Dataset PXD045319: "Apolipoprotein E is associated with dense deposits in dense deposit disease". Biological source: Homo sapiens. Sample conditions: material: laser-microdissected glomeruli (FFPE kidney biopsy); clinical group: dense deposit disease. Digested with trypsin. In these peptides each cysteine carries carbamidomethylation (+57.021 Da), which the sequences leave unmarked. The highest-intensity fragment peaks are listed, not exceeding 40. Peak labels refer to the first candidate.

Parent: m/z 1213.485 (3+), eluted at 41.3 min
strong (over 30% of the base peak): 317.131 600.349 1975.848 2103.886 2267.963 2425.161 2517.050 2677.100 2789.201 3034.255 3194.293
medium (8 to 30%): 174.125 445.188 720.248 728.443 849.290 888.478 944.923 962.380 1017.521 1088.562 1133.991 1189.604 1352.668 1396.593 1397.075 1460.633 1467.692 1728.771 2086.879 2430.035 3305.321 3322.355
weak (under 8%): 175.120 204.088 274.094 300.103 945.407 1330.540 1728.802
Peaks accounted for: 2677.100 (y21); 2517.050 (y20); 1975.848 (y16); 600.349 (y5); 3194.293 (y25); 2103.886 (y17); 3034.255 (y24); 317.131 (b2); 1352.668 (y11); 1189.604 (y10); 3305.321 (y26-NH3); 2430.035 (y19); 888.478 (y7); 1133.991 (y18++); 1088.562 (y9); 3322.355 (y26); 2086.879 (y17-NH3); 1728.771 (y14); 849.290 (b6); 962.380 (b7); 1017.521 (y8); 445.188 (b3); 728.443 (y6); 944.923 (y15++); 1467.692 (y12); 720.248 (b5); 300.103 (b2-NH3); 175.120 (y1); 1330.540 (y21-NH3++)
Match: K[Formyl]CQCDELCSYYQSCCTDYTAECKPQVTR
Probability: 70%
Not ruled out: [Formyl]-KCQCDELCSYYQSCCTDYTAECKPQVTR, probability 20%
Positional isomers that this scan does not fully resolve.
From protein: Vitronectin (VTN, P04004)